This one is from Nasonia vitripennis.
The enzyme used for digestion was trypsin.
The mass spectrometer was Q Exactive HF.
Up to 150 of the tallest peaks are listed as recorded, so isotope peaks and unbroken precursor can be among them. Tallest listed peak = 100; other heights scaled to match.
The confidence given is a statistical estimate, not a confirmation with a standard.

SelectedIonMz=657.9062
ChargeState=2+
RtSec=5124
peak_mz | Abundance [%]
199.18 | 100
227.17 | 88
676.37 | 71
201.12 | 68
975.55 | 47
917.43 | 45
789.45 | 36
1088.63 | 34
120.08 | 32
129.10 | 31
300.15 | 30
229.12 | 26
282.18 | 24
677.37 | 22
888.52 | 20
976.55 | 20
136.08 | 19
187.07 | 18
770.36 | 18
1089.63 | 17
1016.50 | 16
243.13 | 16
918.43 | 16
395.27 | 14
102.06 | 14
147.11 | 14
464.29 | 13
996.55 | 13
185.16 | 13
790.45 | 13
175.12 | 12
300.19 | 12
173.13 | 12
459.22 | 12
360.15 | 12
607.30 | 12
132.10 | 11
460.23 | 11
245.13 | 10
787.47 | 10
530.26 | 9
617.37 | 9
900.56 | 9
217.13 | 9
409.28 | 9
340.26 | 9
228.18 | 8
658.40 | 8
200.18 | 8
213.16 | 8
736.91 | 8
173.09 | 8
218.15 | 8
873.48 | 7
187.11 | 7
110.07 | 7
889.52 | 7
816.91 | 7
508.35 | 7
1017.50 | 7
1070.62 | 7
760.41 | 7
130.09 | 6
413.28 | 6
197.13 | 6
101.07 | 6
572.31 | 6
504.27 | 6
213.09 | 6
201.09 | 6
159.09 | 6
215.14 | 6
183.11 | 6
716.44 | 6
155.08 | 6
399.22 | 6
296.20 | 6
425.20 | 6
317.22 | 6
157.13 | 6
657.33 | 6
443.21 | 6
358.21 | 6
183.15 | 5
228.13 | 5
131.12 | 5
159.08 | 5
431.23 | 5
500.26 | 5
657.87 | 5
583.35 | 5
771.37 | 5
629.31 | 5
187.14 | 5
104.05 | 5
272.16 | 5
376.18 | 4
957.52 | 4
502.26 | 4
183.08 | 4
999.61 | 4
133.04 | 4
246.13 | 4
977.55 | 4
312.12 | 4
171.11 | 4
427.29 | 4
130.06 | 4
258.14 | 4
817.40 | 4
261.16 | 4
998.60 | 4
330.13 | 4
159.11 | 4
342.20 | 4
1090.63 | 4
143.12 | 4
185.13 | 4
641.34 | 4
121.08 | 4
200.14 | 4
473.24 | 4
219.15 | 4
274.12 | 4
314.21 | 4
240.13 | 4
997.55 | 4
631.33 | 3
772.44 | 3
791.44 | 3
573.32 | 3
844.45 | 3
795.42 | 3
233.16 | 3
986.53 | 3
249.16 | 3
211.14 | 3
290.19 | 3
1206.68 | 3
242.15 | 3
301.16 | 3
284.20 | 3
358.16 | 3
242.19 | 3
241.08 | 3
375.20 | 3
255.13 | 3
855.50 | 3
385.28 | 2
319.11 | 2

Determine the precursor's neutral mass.
The expression (m/z − 1.00728) × 2 evaluates to 1313.798 Da.

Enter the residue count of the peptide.
Its length is 12 residues.

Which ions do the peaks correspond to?
y1 +K 147.11, y2 +A 218.15, y3 +V 317.22, y4 +F 464.29, y6 +PD 676.37, y7 +L 789.45, y8 +V 888.52, y9 +S 975.55, y10 +L 1088.63, b2 +LL 227.17, b3 +L 340.26, b4 +S 427.29, b9 998.60, y1-H2O 129.10, y1-NH3 130.09, y2-H2O 200.14, y2-NH3 201.12, y3-NH3 300.19, y10-H2O 1070.62, b4-H2O 409.28, b5-H2O 508.35, a2 199.18, internal VA-CO 143.12, internal SV-CO 159.11, internal VA 171.11, internal LP-CO 183.15, internal VL-CO 185.16, internal SV 187.11, internal LP 211.14, internal PD 213.09, internal VL 213.16, internal LLS-H2O 296.20, internal LLS 314.21, internal PDF 360.15, internal PDFV 459.22, internal LPDF 473.24, internal PDFVA 530.26, imm(F) 120.08, imm(F) iso1 121.08, a2 iso1 200.18, b2 iso1 228.18, y6 iso1 677.37, y7 iso1 790.45, y8 iso1 889.52, y9 iso1 976.55, y9 iso2 977.55, y10 iso1 1089.63, y10 iso2 1090.63

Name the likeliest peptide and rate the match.
LLLSVLPDFVAK, confident, 99%

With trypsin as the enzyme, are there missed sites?
None present.

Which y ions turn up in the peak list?
y1, y2, y3, y4, y6, y7, y8, y9 and y10.

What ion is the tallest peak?
It is a2 at m/z 199.18: the first 2 residues (LL), charge 1+, minus CO.

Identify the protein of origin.
adenylate cyclase (A0A7M7QYR5), residues 336 to 347.